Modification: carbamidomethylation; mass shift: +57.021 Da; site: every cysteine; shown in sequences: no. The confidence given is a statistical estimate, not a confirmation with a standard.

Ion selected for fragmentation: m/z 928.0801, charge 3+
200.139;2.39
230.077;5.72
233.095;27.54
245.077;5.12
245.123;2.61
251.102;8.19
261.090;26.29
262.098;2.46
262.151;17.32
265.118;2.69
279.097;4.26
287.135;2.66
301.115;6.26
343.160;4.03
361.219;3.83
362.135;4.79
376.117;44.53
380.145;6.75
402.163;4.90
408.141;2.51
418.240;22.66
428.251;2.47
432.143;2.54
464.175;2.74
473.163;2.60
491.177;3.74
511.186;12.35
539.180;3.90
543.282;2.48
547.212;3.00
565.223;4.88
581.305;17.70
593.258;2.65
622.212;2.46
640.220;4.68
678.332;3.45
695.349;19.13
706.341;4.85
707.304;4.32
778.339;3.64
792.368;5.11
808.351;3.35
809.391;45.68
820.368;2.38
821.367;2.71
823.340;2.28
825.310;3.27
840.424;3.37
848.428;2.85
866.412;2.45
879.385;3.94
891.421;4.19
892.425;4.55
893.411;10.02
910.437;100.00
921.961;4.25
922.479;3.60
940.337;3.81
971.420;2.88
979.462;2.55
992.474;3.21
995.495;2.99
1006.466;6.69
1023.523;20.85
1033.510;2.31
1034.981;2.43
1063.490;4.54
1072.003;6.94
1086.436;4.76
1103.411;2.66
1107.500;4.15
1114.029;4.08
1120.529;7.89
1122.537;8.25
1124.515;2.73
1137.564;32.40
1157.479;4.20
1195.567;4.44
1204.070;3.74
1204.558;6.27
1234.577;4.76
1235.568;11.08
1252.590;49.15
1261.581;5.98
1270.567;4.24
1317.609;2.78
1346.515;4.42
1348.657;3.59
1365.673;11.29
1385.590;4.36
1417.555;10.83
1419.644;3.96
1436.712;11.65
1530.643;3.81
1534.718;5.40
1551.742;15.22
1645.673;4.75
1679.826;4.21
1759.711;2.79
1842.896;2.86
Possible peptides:
* MEDYTGQDYKDAIDNLTNNYGVSR	almost certain
Monoisotopic mass: 2781.2188 Da | Precursor mass error: -0.1 ppm | Cleavages seen: 20 of 23 | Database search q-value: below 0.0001 | Taxon: Streptococcus mutans | Residues whose order the peaks leave open: M1-E2, G6-Q7, S23-R24
Fragment annotation:
mz,ion
262.15,y2 +SR
361.22,y3 +V
418.24,y4 +G
581.31,y5 +Y
695.35,y6 +N
809.39,y7 +N
910.44,y8 +T
1023.52,y9 +L
1137.56,y10 +N
1252.59,y11 +D
1365.67,y12 +I
1436.71,y13 +A
1551.74,y14 +D
1679.83,y15 +K
840.42,y15(2+)
1842.90,y16 +Y
921.96,y16(2+)
979.46,y17(2+) +D
1072.00,y19(2+) +GQ
1122.54,y20(2+) +T
1204.07,y21(2+) +Y
1261.58,y22(2+) +D
261.09,b2 +ME
376.12,b3 +D
539.18,b4 +Y
640.22,b5 +T
825.31,b7 +GQ
940.34,b8 +D
1103.41,b9 +Y
1346.52,b11 +KD
1417.56,b12 +A
1530.64,b13 +I
1645.67,b14 +D
823.34,b14(2+)
1759.71,b15 +N
245.12,y2-17
792.37,y7-17
892.43,y8-18
893.41,y8-17
1120.53,y10-17
1234.58,y11-18
1235.57,y11-17
1348.66,y12-17
1534.72,y14-17
1034.98,y18-17(2+)
1063.49,y19-17(2+)
1114.03,y20-17(2+)
622.21,b5-18
233.10,a2
511.19,a4
230.08,int DN
245.08,int ED
251.10,int DY-28
265.12,int YT
279.10,int DY
287.14,int TGQ
301.12,int GQD
343.16,int IDN
362.14,int DYT-18
380.15,int DYT
402.16,int TGQD
408.14,int EDY
428.25,int KDAI
464.18,int GQDY

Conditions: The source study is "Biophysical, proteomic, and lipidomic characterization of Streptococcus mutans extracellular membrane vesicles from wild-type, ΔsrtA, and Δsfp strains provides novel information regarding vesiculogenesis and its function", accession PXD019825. Source organism: Streptococcus mutans serotype C. Experimental condition: material: cytoplasmic membrane; medium: Terleckyj defined medium; genotype: sfp deletion. Enzyme: trypsin. MS used: Q Exactive HF.